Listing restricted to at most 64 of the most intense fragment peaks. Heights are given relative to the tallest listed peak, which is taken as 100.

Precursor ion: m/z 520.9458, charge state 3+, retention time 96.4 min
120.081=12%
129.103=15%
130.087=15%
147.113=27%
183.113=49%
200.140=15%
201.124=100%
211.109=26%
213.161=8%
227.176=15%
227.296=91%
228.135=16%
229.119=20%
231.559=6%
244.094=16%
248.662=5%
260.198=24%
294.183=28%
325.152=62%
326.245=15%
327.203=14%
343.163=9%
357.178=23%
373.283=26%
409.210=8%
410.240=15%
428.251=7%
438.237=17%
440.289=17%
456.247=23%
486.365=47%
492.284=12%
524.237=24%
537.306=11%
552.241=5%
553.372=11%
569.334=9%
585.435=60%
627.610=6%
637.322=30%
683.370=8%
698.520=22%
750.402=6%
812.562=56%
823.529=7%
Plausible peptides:
1. IDQVINQLLN[+0.9840]DFK 99%
PTMs: deamidation on N10; Formula: C70H113N17O23; Calculated monoisotopic mass: 1559.8195 Da; Error: -2.5 ppm; Share of listed intensity explained: 41%; Backbone bonds with an ion: 11 of 12
Identified fragments:
120.081=12% [immonium F]
129.103=15% [y1-H2O]
130.087=15% [y1-NH3]
147.113=27% [y1]
183.113=49% [unknown]
200.140=15% [unknown]
201.124=100% [a2]
211.109=26% [b2-H2O]
213.161=8% [unknown]
227.176=15% [unknown]
227.296=91% [unknown]
228.135=16% [unknown]
229.119=20% [b2]
231.559=6% [unknown]
244.094=16% [unknown]
248.662=5% [unknown]
260.198=24% [unknown]
294.183=28% [y2]
325.152=62% [unknown]
326.245=15% [unknown]
327.203=14% [internal VIN]
343.163=9% [internal DQV]
357.178=23% [b3]
373.283=26% [unknown]
409.210=8% [y3]
410.240=15% [unknown]
428.251=7% [a4]
438.237=17% [b4-H2O]
440.289=17% [unknown]
456.247=23% [b4]
486.365=47% [unknown]
492.284=12% [unknown]
524.237=24% [y4]
537.306=11% [unknown]
552.241=5% [unknown]
553.372=11% [unknown]
569.334=9% [b5]
585.435=60% [unknown]
627.610=6% [unknown]
637.322=30% [y5]
683.370=8% [b6]
698.520=22% [unknown]
750.402=6% [y6]
812.562=56% [unknown]
823.529=7% [unknown]

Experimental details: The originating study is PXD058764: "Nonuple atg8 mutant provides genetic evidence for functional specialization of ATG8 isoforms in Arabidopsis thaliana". In terms of species, the sample is from Arabidopsis thaliana. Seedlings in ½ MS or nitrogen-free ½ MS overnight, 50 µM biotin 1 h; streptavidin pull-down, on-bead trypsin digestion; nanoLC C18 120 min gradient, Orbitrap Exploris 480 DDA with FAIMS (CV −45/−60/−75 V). Conditions of this sample: strain: Col-0; material: seedlings, 7-day-old; extract: streptavidin pull-down of biotinylated proteins, on-bead trypsin digest. Enzymatic digestion was performed using trypsin. Mass spectrometer Orbitrap Exploris 480, fragmentation HCD.